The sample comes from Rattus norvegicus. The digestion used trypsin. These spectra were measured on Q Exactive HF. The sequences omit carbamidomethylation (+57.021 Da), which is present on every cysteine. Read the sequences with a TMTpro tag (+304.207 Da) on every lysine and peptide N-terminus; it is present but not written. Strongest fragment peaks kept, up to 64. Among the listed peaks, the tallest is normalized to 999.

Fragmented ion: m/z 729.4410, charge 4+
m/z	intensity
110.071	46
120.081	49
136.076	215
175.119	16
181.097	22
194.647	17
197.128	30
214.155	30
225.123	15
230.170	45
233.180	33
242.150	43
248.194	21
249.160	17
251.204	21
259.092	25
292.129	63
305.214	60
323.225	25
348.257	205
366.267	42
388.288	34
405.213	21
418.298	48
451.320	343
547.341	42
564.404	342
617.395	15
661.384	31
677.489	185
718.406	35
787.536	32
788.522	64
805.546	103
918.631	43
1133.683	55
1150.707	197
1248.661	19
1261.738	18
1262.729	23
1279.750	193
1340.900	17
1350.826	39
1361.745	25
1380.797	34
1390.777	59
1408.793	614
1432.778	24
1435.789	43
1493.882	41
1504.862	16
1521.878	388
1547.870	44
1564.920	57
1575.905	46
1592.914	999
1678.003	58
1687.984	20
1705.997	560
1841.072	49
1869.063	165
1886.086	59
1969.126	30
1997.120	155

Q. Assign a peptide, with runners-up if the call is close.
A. LENGKEELALYQIQLLK
Match probability: 0.99

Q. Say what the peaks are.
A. Y immonium 136.076 | QI-CO internal 214.155 | QI internal 242.150 | EE internal 259.092 | YQ internal 292.129 | intact tag 305.214 | LYQ internal 405.213 | b1 418.298 | y1 451.320 | b2 547.341 | y2 564.404 | b3 661.384 | y3 677.489 | b4 718.406 | y4-H2O 787.536 | y4-NH3 788.522 | y4 805.546 | y5 918.631 | b5-NH3 1133.683 | b5 1150.707 | b6-H2O 1261.738 | b6-NH3 1262.729 | b6 1279.750 | a7 1380.797 | b7-H2O 1390.777 | b7 1408.793 | a8 1493.882 | b8-NH3 1504.862 | b8 1521.878 | a9 1564.920 | b9 1592.914 | a10 1678.003 | b10-H2O 1687.984 | b10 1705.997 | a11 1841.072 | b11 1869.063 | a12 1969.126 | b12 1997.120

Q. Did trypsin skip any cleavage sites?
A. The enzyme failed to cut after K5, giving a count of 1.

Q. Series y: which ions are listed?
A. y1, y2, y3, y4 and y5.

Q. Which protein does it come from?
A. Bifunctional coenzyme A synthase (Coasy, Q5XIA5), residues 302 to 318.

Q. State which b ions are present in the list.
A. b1, b2, b3, b4, b5, b6, b7, b8, b9, b10, b11 and b12.